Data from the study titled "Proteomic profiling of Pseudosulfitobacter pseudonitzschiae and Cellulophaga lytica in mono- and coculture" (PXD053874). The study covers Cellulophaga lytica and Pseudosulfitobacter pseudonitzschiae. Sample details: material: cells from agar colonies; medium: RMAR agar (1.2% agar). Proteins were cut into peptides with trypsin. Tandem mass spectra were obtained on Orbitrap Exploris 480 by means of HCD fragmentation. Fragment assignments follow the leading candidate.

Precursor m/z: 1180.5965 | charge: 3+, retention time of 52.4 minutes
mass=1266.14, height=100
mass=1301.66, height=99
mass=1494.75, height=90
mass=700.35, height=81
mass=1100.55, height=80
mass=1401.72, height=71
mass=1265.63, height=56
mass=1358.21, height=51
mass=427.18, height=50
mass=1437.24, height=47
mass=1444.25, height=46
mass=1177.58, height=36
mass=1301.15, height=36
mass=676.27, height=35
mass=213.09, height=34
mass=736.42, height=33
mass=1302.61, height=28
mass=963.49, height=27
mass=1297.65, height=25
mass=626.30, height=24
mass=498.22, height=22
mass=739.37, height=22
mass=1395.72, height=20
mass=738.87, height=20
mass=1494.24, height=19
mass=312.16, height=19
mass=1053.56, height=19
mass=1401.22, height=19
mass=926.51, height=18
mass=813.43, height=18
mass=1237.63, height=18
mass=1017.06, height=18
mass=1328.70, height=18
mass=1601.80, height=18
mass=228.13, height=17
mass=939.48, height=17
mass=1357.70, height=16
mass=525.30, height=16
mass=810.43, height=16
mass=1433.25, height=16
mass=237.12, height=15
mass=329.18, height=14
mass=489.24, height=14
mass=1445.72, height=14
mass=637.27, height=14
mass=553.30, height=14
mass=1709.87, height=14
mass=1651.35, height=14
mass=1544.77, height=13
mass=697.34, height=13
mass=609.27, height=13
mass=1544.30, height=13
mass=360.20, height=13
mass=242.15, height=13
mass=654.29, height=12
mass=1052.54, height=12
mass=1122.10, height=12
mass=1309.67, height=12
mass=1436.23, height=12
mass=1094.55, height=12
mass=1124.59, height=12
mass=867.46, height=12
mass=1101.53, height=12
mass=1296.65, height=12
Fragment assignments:
360.20  y(3)
489.24  y(4)
626.30  y(5)
697.34  y(6)
810.43  y(7)
1052.54  y(9)
1122.10  y(19)++
1265.63  y(22)++
1357.70  y(24)++
1401.22  y(25)++
1494.24  y(27)++
242.15  b(3)
553.30  b(6)
739.37  b(8)
939.48  b(10)
1301.15  b(25)++
609.27  y(5)-NH3
525.30  a(6)
1266.14  y(22)++ M+1
1301.66  b(25)++ M+1
1358.21  y(24)++ M+1
Sequence: AGLPDVDASLAGDDLFEAIVNEKFLELAHEGQR (strong, 90%)
Theoretical neutral mass: 3538.7580 Da; Error: +2.7 ppm; Matched intensity: 35%; Cleavages seen: 14 of 32; Source protein: RagB/SusD domain-containing protein (Celly_2351, F0RGW6); Protein positions: 434-466; Protein's organism: Cellulophaga lytica; Measured neutral mass: 3538.768 Da